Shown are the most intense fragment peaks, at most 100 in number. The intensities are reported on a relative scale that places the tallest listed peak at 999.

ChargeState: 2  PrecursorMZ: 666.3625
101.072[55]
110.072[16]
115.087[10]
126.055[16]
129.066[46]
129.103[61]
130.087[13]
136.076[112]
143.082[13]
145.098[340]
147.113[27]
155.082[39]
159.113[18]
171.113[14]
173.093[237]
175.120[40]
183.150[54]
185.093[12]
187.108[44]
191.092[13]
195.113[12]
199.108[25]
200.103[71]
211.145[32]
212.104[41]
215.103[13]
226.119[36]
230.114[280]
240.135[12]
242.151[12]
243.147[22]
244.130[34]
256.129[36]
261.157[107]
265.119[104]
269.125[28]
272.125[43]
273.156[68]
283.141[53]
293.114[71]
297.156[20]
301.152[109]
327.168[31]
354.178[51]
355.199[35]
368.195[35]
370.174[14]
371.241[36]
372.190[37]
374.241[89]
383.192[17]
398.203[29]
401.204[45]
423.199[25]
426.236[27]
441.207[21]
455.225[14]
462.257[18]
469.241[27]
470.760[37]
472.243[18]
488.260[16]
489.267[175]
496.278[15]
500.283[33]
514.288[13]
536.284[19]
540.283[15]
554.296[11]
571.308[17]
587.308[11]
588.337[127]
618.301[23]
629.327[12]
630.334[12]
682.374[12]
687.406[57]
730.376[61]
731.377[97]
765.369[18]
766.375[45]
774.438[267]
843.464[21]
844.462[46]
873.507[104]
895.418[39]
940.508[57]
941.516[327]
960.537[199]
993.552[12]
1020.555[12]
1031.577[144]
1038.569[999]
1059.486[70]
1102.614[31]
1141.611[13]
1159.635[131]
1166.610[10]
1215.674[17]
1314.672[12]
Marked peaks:
ion	m/z
int. AG-CO	101.07
int. AA-CO	115.09
int. AG	129.07
y1-H2O	129.10
y1-NH3	130.09
int. AA	143.08
a2	145.10
y1	147.11
b2-H2O	155.08
int. SV-CO	159.11
b2	173.09
int. SV	187.11
int. AGA	200.10
b3-H2O	212.10
int. VD	215.10
b3	230.11
y2-H2O	243.15
y2-NH3	244.13
y2	261.16
a4	273.16
b4-H2O	283.14
b4	301.15
b5-H2O	354.18
b5	372.19
y3	374.24
int. SVVD	401.20
b6-H2O	441.21
y4-NH3	472.24
y4	489.27
b7-H2O	540.28
y5-NH3	571.31
y5	588.34
y6	687.41
y7	774.44
b10	843.46
y8	873.51
y9	960.54
y10	1031.58
y11	1102.61
y12	1159.64
Candidates:
1. TAGAASVSVVDLNK, confident
Modified residues: none
Calculated monoisotopic mass: 1330.7092 Da
Organism: Streptomyces rimosus
Precursor neutral mass: 1330.710 Da

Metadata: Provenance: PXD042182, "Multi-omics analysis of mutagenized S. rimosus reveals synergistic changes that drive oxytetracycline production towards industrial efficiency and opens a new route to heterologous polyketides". Sample organism: Streptomyces rimosus subsp. rimosus. Conditions of this sample: material: cells. Protease: trypsin. MS instrument: Q Exactive HF. Where isotope peaks gave a fragment's charge, it was converted to its singly charged m/z.